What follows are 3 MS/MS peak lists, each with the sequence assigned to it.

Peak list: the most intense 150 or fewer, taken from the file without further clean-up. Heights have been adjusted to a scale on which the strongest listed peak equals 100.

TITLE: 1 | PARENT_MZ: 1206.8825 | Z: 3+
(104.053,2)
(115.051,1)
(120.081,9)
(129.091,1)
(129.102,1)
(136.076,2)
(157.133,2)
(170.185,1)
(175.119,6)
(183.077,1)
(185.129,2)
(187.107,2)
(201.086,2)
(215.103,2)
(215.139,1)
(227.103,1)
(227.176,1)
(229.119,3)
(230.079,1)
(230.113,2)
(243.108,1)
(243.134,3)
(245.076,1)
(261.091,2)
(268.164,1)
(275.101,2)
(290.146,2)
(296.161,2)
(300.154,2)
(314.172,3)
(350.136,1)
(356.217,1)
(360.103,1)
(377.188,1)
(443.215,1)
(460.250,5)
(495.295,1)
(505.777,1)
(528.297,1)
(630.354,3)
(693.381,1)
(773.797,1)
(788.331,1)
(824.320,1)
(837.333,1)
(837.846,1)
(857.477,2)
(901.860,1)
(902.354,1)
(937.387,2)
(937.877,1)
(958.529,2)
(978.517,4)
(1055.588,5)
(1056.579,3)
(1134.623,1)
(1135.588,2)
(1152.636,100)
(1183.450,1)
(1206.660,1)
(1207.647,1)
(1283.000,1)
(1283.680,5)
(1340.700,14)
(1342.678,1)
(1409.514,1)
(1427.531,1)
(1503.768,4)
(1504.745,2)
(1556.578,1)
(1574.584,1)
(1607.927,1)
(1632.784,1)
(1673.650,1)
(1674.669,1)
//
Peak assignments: y1 +R (175.119) | y2 +D (290.146) | y4 +GI (460.250) | y6 +GI (630.354) | y9 +GGL (857.477) | y10 +T (958.529) | y11 +P (1055.588) | y11(2+) (528.297) | y12 +P (1152.636) | y13 +M (1283.680) | y14 +G (1340.700) | y15 +Y (1503.768) | y16 +E (1632.784) | b2 +EA (201.086) | b8 (824.320) | b9 +L (937.387) | b11 +MD (1183.450) | b13 +ED (1427.531) | b14 +F (1574.584) | b15 +V (1673.650) | b15(2+) (837.333) | b16(2+) +E (901.860) | y4-17 (443.215) | y12-18 (1134.623) | y12-17 (1135.588) | b2-18 (183.077) | b13-18 (1409.514) | b14-18 (1556.578) | a3 (230.113) | internal GG (115.051) | internal AL-28 (157.133) | internal AL (185.129) | internal LE-28 (215.139) | internal VE (229.119) | internal ND (230.079) | internal AGN (243.108) | internal LE (243.134) | internal DE (245.076) | internal PPT (296.161) | internal VEA (300.154) | internal EAL (314.172) | internal EYG (350.136) | internal DED (360.103) | immonium M (104.053) | immonium F (120.081) | immonium Y (136.076) | b16(2+) 13C (902.354)
Assignment: EAGNDEAHLMDEDFVEALEYGMPPTGGLGIGIDR [0.90]
Modified residues: none

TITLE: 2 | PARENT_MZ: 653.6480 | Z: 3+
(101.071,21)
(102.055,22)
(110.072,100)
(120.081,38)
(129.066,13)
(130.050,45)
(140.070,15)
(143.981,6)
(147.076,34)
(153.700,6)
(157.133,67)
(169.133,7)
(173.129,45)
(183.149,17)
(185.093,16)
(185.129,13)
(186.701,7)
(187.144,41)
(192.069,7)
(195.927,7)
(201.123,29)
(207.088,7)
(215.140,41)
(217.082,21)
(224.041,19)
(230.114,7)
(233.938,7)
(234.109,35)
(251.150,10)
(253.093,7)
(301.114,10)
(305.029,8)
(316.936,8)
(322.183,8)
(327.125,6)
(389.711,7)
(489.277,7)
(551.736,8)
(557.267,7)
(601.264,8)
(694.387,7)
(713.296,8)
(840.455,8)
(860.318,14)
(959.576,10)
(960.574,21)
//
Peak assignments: y1 +Q (147.076) | y2 +S (234.109) | y5 +HSV (557.267) | y8 +VAL (840.455) | b2 +QT (230.114) | y1-18 (129.066) | y1-17 (130.050) | y2-17 (217.082) | b6-17 (713.296) | b7-17 (860.318) | b10-17(2+) (601.264) | a1 (101.071) | internal AL-28 (157.133) | internal AL (185.129) | internal LH (251.150) | internal HD (253.093) | immonium E (102.055) | immonium H (110.072) | immonium F (120.081)
Assignment: QTTFHDM(ox)IEVALHSVSQ [0.90]
Modified residues: oxidation on M7

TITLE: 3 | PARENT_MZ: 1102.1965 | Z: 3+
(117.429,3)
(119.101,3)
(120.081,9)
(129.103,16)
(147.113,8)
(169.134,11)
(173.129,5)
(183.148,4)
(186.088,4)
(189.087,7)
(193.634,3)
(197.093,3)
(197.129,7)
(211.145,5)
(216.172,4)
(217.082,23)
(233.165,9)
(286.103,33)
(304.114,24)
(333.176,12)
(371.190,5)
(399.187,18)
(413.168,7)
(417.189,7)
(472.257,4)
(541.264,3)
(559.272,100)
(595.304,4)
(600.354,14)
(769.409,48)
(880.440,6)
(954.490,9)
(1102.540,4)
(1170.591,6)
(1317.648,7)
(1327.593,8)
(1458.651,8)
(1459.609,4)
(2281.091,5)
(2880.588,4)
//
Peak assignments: y1 +K (147.113) | y3 +GE (333.176) | y5 +PE (559.272) | y7 +PL (769.409) | y9 +GQ (954.490) | y12 +DEE (1327.593) | y13 +M (1458.651) | b2 +SE (217.082) | b3 +S (304.114) | y1-18 (129.103) | y5-18 (541.264) | y8-17 (880.440) | b3-18 (286.103) | b4-18 (399.187) | b6-18 (595.304) | a2 (189.087) | internal PV-28 (169.134) | internal LP-28 (183.148) | internal GQ (186.088) | internal PV (197.129) | internal LP (211.145) | internal PEGE (413.168) | internal PVGFA (472.257) | internal PVGFAK (600.354) | immonium F (120.081)
Assignment: SESLPVGFAKPDMNIFIMDEEGQPLPEGEK [0.90]
Modified residues: none

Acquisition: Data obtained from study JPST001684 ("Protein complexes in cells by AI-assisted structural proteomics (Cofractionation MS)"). The origin of the sample is Bacillus subtilis subsp. subtilis str. 168. Cleavage enzyme: trypsin. Spectrometer: Q Exactive.